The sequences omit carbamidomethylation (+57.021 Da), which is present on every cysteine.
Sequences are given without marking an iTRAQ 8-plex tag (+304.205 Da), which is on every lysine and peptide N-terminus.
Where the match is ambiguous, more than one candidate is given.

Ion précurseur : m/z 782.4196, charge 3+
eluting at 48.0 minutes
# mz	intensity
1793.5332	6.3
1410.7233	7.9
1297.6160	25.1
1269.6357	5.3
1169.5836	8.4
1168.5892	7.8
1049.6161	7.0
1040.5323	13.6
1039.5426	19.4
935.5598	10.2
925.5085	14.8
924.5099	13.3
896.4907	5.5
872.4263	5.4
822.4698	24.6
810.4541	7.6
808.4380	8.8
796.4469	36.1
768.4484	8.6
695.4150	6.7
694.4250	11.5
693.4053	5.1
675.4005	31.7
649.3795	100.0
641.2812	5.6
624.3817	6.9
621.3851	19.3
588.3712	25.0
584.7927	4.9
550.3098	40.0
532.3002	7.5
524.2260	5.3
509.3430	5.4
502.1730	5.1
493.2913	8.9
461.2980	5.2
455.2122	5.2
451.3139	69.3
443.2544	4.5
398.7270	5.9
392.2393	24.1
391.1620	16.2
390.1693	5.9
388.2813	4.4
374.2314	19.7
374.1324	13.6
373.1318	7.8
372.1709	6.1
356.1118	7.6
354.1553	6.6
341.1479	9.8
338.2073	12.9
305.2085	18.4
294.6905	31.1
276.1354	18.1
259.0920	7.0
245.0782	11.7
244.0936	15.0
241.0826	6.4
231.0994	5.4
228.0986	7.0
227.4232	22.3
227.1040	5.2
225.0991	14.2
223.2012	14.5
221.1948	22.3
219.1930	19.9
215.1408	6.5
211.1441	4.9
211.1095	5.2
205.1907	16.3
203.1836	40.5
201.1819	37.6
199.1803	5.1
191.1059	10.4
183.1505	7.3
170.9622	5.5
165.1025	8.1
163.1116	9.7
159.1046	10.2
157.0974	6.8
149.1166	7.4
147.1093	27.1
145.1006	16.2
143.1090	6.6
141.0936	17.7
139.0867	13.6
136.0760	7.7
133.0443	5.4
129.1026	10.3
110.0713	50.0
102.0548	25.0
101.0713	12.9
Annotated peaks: {"y1": 451.31, "y2": 588.37, "y2++": 294.69, "y3": 675.40, "y3++": 338.21, "y4": 822.47, "y5": 935.56, "b1": 392.24, "b2": 493.29, "b3": 550.31, "b4": 649.38, "b5": 796.45, "b6": 924.51, "b7": 1039.54, "b8": 1168.59, "b9": 1297.62, "b10": 1410.72, "b3-H2O": 532.30, "a4": 621.39, "a5": 768.45, "int(GV-CO)": 129.10, "int(GV)": 157.10, "int(SH)": 225.10, "int(EE-H2O)": 241.08, "int(QD)": 244.09, "int(DE)": 245.08, "int(EE)": 259.09, "int(FQ)": 276.14, "int(QDE)": 373.13, "int(FQD)": 391.16, "int(QDEE)": 502.17, "immonium Q": 101.07, "immonium E": 102.05, "immonium H": 110.07, "b6 13C": 925.51, "b8 13C": 1169.58}
Possible identities: {"STGVFQDEELLFSHK": "99%"}
Modifications: only the fixed ones; Cleavages seen: 14 of 14; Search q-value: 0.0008

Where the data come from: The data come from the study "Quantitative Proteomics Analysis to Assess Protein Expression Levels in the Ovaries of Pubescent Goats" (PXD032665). The sample was taken from Capra hircus. Sample conditions: strain: Anhui white goat; material: ovary; itraq mix: prepubertal and pubertal ovaries. The proteins were cleaved with trypsin. These spectra were measured on Q Exactive HF.